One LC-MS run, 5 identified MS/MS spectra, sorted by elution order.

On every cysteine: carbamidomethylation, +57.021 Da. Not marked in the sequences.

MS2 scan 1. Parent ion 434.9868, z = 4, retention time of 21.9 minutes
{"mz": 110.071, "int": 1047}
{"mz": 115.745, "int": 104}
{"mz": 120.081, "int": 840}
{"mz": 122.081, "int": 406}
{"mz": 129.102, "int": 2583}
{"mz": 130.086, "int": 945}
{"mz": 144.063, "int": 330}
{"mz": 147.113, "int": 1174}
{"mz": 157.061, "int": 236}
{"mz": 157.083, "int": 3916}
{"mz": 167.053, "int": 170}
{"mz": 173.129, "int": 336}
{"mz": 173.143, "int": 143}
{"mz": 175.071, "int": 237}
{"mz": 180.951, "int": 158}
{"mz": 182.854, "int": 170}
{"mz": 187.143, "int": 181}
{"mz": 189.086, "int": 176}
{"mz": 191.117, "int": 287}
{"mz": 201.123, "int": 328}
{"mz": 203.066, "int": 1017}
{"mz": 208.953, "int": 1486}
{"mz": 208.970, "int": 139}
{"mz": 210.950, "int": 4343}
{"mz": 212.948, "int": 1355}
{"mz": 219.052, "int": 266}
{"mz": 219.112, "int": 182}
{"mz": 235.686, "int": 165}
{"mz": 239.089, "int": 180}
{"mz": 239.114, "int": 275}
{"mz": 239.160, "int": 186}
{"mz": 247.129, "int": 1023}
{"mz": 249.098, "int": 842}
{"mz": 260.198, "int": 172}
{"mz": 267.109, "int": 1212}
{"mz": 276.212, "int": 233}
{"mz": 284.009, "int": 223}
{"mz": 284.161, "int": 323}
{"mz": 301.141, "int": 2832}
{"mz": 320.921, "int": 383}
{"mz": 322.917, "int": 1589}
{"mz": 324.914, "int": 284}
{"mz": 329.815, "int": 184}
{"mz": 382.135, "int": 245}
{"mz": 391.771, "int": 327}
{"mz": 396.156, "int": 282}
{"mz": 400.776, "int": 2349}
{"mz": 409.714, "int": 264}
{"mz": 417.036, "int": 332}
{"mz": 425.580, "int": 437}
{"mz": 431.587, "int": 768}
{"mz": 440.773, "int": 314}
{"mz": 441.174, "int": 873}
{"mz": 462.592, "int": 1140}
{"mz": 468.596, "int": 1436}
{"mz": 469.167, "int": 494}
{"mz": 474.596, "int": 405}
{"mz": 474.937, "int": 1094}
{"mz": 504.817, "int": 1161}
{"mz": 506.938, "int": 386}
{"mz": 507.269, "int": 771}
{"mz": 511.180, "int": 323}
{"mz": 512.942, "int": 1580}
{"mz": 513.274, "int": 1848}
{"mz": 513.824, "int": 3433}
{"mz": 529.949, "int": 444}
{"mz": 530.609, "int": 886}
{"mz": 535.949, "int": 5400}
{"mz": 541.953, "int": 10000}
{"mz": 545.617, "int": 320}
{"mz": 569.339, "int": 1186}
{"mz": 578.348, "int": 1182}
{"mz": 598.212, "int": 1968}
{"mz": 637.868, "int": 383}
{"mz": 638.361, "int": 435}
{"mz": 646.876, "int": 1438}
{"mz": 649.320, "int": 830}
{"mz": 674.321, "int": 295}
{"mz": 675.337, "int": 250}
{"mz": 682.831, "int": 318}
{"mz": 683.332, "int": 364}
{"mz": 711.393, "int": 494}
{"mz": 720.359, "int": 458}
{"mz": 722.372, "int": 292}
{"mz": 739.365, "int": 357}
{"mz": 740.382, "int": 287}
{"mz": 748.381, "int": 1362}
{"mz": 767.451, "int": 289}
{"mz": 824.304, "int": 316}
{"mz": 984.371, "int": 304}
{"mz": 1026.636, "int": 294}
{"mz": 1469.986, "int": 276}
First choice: LSDEHEPEQRKKIK, probability 99%
Observed mass: 1735.918 Da
Fragment matches: imm. H = 110.071; y_1-H2O = 129.102; y_1-NH3 = 130.086; y_1 = 147.113; a_2 = 173.129; b_2 = 201.123; y_2 = 260.198; int. DEH = 382.135; y_6++ = 400.776; y_10+++ = 431.587; int. SDEH = 469.167; y_11+++ = 474.596; y_8-H2O++ = 504.817; int. DEHE = 511.180; y_12+++ = 512.942; y_12+++ M+1 = 513.274; y_8++ = 513.824; y_13+++ = 541.953; y_9-H2O++ = 569.339; y_9++ = 578.348; y_10-H2O++ = 637.868; y_10-NH3++ = 638.361; y_10++ = 646.876; b_11++ = 675.337; y_11++ = 711.393; b_12++ = 739.365; int. PEQRKK = 767.451; y_8 = 1026.636

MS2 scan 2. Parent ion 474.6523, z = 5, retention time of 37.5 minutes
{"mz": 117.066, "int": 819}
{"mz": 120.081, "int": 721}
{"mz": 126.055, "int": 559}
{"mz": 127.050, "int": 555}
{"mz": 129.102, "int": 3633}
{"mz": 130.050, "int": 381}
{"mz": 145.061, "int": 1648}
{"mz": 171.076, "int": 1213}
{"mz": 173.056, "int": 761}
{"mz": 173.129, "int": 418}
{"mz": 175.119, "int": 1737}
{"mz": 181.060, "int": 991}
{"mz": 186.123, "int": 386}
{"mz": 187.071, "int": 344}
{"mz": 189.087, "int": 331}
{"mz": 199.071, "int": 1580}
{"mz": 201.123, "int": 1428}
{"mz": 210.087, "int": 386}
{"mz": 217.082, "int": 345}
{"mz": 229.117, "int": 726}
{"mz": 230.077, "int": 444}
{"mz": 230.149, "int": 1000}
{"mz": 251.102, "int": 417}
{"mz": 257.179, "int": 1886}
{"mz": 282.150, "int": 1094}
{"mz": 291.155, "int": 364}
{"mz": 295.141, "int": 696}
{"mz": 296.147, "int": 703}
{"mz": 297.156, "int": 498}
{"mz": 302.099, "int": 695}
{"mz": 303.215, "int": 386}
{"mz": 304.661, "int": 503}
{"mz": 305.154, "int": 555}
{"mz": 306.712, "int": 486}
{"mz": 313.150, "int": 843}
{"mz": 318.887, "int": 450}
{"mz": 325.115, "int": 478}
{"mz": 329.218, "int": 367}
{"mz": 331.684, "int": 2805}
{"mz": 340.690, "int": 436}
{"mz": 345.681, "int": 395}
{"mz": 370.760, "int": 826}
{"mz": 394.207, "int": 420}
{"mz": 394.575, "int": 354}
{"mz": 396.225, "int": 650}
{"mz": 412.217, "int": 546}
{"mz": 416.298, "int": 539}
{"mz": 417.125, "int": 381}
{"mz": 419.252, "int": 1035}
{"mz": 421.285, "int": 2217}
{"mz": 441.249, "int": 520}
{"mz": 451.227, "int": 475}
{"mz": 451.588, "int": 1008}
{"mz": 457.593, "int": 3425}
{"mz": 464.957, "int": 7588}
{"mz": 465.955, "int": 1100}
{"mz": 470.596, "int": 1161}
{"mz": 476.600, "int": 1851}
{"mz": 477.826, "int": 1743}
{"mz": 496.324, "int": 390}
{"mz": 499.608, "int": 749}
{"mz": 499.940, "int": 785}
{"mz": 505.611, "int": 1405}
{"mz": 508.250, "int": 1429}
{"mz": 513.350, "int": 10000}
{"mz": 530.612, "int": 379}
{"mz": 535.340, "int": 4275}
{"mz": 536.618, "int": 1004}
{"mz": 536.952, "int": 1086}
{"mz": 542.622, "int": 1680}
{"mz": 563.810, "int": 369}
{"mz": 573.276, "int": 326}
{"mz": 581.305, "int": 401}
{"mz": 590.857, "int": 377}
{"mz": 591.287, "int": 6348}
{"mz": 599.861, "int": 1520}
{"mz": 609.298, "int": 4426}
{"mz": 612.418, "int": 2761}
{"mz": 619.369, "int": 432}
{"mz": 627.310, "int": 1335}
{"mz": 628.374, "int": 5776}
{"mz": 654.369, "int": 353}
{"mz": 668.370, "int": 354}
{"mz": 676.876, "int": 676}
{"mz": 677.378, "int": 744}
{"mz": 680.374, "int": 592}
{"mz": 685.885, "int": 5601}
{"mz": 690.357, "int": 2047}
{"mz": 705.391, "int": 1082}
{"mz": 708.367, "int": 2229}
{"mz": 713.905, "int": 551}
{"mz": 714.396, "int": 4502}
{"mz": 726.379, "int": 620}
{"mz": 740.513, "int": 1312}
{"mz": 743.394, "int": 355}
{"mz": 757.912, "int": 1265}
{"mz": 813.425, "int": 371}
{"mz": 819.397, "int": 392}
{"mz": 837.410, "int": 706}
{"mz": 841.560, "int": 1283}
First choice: EGKPGGTVESGN[+0.9840]GEDLTKVPLKR, probability 99%
Observed mass: 2368.225 Da
Fragment matches: int. SG-CO = 117.066; int. SG-H2O = 127.050; int. SG = 145.061; int. GN[+0.9840] = 173.056; int. TV-CO = 173.129; y_1 = 175.119; int. GK = 186.123; b_2 = 187.071; int. ES-CO = 189.087; int. ES-H2O = 199.071; int. TV = 201.123; int. ES = 217.082; int. VE = 229.117; int. GN[+0.9840]G = 230.077; int. TK = 230.149; y_4++ = 257.179; b_3-H2O = 297.156; int. N[+0.9840]GE = 302.099; y_2 = 303.215; b_7-H2O++ = 305.154; y_5++ = 306.712; int. PGGT = 313.150; y_8+++ = 318.887; int. TKV = 329.218; y_6++ = 370.760; b_4-H2O = 394.207; b_4 = 412.217; y_3 = 416.298; int. N[+0.9840]GED = 417.125; y_11+++ = 419.252; y_7++ = 421.285; b_5-H2O = 451.227; y_12+++ = 457.593; y_13+++ = 476.600; y_8++ = 477.826; y_4-NH3 = 496.324; y_14+++ = 505.611; b_6-H2O = 508.250; y_4 = 513.350; y_9++ = 535.340; y_10-H2O++ = 590.857; y_10++ = 599.861; b_7-H2O = 609.298; y_5 = 612.418; y_11-H2O++ = 619.369; b_7 = 627.310; y_11++ = 628.374; y_12-H2O++ = 676.876; y_12-NH3++ = 677.378; y_12++ = 685.885; y_13-H2O++ = 705.391; b_8-H2O = 708.367; y_13++ = 714.396; b_8 = 726.379; y_6 = 740.513; y_14++ = 757.912; y_15-H2O++ = 813.425; b_9-H2O = 837.410; y_7 = 841.560

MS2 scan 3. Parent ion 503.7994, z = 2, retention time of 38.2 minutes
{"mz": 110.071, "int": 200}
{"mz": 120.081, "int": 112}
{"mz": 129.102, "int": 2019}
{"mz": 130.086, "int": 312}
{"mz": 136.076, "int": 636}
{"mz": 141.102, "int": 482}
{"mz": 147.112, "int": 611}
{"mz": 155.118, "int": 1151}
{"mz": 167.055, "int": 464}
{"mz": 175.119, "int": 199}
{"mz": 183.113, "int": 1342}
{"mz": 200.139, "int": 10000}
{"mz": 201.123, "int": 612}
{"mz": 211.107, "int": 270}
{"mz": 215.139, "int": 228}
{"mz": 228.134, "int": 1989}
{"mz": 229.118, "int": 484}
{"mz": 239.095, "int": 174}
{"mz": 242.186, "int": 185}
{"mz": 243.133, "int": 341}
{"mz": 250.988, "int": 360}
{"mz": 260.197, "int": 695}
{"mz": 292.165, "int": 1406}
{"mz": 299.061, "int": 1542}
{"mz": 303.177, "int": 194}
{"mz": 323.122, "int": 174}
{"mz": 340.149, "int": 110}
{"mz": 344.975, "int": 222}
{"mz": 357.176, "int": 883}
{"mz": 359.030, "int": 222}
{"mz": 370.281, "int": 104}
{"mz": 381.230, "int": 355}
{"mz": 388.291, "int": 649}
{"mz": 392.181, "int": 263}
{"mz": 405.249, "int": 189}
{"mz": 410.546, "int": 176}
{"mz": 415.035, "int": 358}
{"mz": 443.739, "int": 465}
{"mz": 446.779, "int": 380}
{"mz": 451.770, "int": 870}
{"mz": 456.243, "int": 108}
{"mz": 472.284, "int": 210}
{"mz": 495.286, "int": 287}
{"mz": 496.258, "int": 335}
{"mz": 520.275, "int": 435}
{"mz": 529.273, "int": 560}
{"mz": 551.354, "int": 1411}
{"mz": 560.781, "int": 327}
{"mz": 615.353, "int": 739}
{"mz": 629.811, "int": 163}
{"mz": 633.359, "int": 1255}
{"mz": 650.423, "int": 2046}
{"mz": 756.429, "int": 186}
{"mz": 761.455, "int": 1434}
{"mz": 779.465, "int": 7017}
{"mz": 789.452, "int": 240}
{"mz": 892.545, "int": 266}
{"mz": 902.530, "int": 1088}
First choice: NIEVYKLK, probability 99%
Observed mass: 1005.584 Da
Fragment matches: y_1-H2O = 129.102; y_1-NH3 = 130.086; imm. Y = 136.076; y_1 = 147.112; a_2 = 200.139; int. EV-CO = 201.123; b_2-NH3 = 211.107; int. IE-CO = 215.139; b_2 = 228.134; int. EV = 229.118; y_2-H2O = 242.186; int. IE = 243.133; y_2 = 260.197; int. YK = 292.165; b_3-NH3 = 340.149; b_3 = 357.176; y_3-H2O = 370.281; y_6-H2O++ = 381.230; y_3 = 388.291; int. EVY = 392.181; int. YKL = 405.249; y_7++ = 446.779; b_4 = 456.243; p-NH3++ = 495.286; int. EVYK = 520.275; y_4 = 551.354; y_5 = 650.423; y_6-H2O = 761.455; y_6 = 779.465; y_7 = 892.545

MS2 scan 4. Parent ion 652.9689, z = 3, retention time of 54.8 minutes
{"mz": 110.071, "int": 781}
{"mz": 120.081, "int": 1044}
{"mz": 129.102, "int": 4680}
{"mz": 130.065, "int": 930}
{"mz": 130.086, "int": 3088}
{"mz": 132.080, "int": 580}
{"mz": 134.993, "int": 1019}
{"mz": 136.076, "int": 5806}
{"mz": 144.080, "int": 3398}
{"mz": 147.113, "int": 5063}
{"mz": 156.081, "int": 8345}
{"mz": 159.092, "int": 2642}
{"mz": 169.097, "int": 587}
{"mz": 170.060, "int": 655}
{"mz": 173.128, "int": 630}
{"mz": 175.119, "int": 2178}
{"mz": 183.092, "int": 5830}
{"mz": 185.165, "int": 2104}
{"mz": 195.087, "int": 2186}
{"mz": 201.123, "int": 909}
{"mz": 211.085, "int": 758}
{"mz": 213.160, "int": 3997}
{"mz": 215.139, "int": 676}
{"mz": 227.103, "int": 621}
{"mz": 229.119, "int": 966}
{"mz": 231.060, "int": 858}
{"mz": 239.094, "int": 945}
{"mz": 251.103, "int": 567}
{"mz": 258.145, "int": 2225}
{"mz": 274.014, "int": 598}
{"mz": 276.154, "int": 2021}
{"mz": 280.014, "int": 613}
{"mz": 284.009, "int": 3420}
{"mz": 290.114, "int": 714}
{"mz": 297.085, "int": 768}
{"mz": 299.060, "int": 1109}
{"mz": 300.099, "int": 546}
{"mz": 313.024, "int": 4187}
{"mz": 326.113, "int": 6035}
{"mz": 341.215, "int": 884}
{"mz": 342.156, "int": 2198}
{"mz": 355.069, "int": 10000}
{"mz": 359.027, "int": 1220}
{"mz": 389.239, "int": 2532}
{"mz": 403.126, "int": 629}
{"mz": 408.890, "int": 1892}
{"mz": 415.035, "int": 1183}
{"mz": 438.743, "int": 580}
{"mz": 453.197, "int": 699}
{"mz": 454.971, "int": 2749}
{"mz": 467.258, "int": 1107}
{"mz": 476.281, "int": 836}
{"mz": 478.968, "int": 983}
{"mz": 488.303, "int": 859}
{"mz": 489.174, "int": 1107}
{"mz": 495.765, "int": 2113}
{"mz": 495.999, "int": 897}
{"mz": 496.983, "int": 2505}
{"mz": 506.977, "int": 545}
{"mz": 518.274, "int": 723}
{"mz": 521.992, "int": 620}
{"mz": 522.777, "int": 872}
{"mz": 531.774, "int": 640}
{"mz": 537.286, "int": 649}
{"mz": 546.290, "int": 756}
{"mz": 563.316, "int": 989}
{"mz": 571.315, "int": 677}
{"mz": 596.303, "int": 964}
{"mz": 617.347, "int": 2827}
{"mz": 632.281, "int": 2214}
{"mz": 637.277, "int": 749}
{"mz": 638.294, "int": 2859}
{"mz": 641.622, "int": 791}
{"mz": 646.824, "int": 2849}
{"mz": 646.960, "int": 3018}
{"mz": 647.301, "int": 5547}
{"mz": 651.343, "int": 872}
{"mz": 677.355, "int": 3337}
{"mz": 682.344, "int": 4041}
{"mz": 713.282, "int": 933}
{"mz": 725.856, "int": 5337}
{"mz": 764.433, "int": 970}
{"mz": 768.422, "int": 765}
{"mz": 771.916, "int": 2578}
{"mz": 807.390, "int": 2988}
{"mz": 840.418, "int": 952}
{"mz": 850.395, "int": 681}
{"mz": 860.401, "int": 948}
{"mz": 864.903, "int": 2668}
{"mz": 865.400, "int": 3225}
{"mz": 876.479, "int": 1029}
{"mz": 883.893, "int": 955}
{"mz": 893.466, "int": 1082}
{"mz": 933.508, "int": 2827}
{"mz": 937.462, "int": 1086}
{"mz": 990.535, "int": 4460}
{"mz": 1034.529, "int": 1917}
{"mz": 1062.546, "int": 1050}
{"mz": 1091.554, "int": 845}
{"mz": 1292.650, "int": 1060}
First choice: [+42.0106]-WDYSATEEGMKEVLEK, probability 99%
Observed mass: 1955.885 Da
Fragment matches: y_1-H2O = 129.102; y_1-NH3 = 130.086; imm. Y = 136.076; y_1 = 147.113; imm. W = 159.092; y_2-H2O = 258.145; y_2 = 276.154; b_2-H2O = 326.113; y_3 = 389.239; y_7++ = 438.743; y_8++ = 467.258; y_4 = 488.303; b_3-H2O = 489.174; y_9-H2O++ = 522.777; y_9++ = 531.774; y_10++ = 596.303; y_5 = 617.347; y_11++ = 646.824; p-H2O+++ = 646.960; p-NH3+++ = 647.301; y_12++ = 682.344; y_13++ = 725.856; y_14++ = 807.390; y_15++ = 864.903; y_15++ M+1 = 865.400; y_7 = 876.479; y_8 = 933.508; y_9 = 1062.546; y_11 = 1292.650

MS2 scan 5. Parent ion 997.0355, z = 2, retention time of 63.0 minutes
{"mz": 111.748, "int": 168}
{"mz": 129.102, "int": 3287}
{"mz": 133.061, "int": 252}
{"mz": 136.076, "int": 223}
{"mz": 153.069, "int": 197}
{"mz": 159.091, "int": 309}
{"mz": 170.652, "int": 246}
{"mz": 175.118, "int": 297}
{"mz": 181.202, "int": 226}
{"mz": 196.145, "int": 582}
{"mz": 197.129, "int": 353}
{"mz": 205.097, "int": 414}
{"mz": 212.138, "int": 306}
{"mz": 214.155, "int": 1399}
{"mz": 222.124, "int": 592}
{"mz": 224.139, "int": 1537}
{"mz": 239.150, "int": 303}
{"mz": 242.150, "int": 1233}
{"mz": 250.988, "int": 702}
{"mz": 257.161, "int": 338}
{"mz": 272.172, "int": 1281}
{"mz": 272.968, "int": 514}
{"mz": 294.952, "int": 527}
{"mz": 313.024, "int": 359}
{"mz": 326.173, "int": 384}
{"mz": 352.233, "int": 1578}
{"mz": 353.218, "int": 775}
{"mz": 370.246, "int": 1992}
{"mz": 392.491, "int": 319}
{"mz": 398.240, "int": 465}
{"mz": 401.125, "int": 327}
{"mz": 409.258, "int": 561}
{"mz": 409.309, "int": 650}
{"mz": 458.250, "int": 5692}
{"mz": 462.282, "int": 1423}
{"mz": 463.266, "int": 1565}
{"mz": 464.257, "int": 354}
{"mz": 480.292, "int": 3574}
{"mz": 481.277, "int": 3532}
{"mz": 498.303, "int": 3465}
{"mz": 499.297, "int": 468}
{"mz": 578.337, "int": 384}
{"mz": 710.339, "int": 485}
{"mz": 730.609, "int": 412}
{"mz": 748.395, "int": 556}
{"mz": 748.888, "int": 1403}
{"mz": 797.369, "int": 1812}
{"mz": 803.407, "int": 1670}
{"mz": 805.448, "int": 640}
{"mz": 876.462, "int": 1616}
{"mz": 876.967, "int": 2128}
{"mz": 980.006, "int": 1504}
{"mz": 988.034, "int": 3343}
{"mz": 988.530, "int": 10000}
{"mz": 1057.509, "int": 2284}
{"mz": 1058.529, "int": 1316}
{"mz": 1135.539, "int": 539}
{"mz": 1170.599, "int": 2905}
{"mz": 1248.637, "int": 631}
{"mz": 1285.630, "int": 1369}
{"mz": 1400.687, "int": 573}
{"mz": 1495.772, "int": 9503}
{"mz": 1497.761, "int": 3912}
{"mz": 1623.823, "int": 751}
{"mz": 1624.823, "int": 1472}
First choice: QLKQPIDIFLSHDWPR, probability 99%
Observed mass: 1992.056 Da
Fragment matches: imm. W = 159.091; y_1 = 175.118; a_2 = 214.155; b_2-H2O = 224.139; b_2 = 242.150; int. KQ = 257.161; y_2 = 272.172; int. PID = 326.173; b_3-H2O = 352.233; b_3-NH3 = 353.218; b_3 = 370.246; y_3 = 458.250; b_4-H2O = 480.292; b_4-NH3 = 481.277; b_4 = 498.303; b_5-NH3 = 578.337; y_5 = 710.339; y_12++ = 748.395; y_6 = 797.369; y_13-H2O++ = 803.407; b_7-H2O = 805.448; y_14++ = 876.462; y_14++ M+1 = 876.967; p-H2O++ = 988.034; p-NH3++ = 988.530; y_8 = 1057.509; y_9 = 1170.599; y_10 = 1285.630; y_12 = 1495.772; y_13 = 1623.823

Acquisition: The material is from Homo sapiens. Proteins were digested with trypsin. Fragmentation mode: HCD.